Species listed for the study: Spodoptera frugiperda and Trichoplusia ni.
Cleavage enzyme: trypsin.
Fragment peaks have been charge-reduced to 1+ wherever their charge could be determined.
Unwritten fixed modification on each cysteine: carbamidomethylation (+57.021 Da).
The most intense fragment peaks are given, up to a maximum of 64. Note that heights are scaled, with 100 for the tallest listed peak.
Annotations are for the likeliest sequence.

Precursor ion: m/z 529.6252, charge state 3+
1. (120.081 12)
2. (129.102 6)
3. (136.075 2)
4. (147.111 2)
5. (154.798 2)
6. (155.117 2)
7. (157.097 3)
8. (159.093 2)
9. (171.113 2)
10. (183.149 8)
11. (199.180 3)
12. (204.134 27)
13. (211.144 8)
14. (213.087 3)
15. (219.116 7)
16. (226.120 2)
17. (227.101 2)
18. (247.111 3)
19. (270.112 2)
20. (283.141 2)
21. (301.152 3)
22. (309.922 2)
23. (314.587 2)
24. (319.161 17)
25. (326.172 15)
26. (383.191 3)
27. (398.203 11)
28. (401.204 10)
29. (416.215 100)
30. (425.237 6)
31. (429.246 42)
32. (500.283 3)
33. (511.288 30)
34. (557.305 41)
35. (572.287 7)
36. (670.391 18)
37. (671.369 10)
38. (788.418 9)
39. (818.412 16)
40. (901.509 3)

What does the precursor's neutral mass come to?
It comes to 1585.854 Da, via (m/z − 1.00728) × 3.

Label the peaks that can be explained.
120.081 imm F, 129.102 y1-H2O, 147.111 y1, 204.134 y2, 219.116 a2, 226.120 int(GAP), 247.111 b2, 283.141 int(GAPG), 326.172 int(VPE), 425.237 int(VPEV), 429.246 y5, 500.283 y6, 557.305 y7, 670.391 y8, 818.412 b7

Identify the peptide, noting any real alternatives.
M(+15.99)VPEVVFVLGAPGAGK
Certainty: secure, 99%
Competing matches: nothing close

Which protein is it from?
UMP-CMP kinase (LOC113505327, A0A7E5WT56, Trichoplusia ni), residues 16 to 31.

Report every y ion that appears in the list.
y1, y2, y5, y6, y7 and y8.

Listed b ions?
b2 and b7.

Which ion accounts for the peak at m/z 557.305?
Ion: y7. m/z: 557.305. Corresponds to the last 7 residues (GAPGAGK), charge 1+.